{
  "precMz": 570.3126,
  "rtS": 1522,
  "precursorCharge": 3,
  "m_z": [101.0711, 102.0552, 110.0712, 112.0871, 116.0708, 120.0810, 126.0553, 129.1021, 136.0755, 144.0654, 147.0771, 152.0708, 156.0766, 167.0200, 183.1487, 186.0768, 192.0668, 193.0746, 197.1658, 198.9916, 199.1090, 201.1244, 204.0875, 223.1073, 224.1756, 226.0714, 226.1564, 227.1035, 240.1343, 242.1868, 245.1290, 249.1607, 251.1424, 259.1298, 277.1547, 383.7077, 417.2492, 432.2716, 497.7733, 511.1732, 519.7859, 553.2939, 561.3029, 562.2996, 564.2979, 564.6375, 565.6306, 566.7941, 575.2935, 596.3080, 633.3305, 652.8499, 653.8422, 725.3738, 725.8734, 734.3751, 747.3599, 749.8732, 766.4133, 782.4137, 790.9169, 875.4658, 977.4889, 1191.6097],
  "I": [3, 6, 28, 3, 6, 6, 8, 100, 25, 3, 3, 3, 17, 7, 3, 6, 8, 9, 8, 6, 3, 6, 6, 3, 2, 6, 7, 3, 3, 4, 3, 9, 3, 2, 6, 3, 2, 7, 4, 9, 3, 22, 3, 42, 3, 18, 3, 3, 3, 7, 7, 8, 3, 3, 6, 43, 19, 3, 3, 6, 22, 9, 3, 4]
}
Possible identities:
- KIYINTTKNTDRIE: almost certain, 99%
Error: +0.2 ppm
Intensity explained: 34%
Bonds covered: 8 of 13
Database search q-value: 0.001
Source protein: Uncharacterized protein LOC103522857 (LOC103522857, A0A1S3DQC2)
Protein's organism: Diaphorina citri
Residues the ladder does not order: N5-T7, T10-D11, R12-E14
Peak identities:
| m/z | ion |
|---|---|
| 102.0552 | Imm-E |
| 112.0871 | Imm-R-NH3 |
| 136.0755 | Imm-Y |
| 224.1756 | b2-H2O |
| 242.1868 | b2 |
| 417.2492 | y3 |
| 564.2979 | p-H2O^3+ |
| 564.6375 | p-NH3^3+ |
| 596.3080 | y10^2+ |
| 633.3305 | y5 |
| 652.8499 | y11^2+ |
| 725.3738 | y12-H2O^2+ |
| 725.8734 | y12-NH3^2+ |
| 734.3751 | y12^2+ |
| 747.3599 | y6 |
| 782.4137 | y13-NH3^2+ |
| 790.9169 | y13^2+ |
| 875.4658 | y7 |
| 1191.6097 | y10 |

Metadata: Sample source (organism): Diaphorina citri. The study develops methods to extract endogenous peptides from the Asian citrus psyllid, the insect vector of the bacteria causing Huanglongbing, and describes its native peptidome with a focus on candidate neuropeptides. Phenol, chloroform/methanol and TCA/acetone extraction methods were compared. Measurement was carried out with no protease digestion. MS used: Orbitrap Fusion Lumos.